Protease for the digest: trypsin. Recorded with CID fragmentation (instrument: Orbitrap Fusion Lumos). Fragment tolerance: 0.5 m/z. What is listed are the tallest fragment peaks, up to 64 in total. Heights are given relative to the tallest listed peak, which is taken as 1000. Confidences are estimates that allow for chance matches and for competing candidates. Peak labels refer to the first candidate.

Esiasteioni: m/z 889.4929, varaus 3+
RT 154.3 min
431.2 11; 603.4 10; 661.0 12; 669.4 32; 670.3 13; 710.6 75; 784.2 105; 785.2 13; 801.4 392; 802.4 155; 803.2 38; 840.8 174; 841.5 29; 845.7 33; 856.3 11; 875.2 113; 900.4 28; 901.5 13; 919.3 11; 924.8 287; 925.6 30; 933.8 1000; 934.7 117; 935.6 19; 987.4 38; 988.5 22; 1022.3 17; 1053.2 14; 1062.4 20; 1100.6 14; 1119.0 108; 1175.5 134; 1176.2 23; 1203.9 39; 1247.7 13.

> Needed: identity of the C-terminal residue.
Asparagine (N)

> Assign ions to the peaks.
y7 at 801.4, y8 at 900.4, y9 at 987.4, y10 at 1100.6, y11 at 1247.7, b9^2+ at 710.6, b10^2+ at 784.2, b11^2+ at 840.8, b13^2+ at 933.8, b15^2+ at 1062.4, b16^2+ at 1119.0, b17^2+ at 1175.5, b18^2+ at 1203.9, b12-H2O^2+ at 875.2, b13-H2O^2+ at 924.8, y7 M+1 at 802.4, y8 M+1 at 901.5, y9 M+1 at 988.5

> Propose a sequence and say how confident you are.
(+229.16)-GLYGIK(+229.16)DDVFLSVPC(+57.02)ILGQN
Match probability: 99%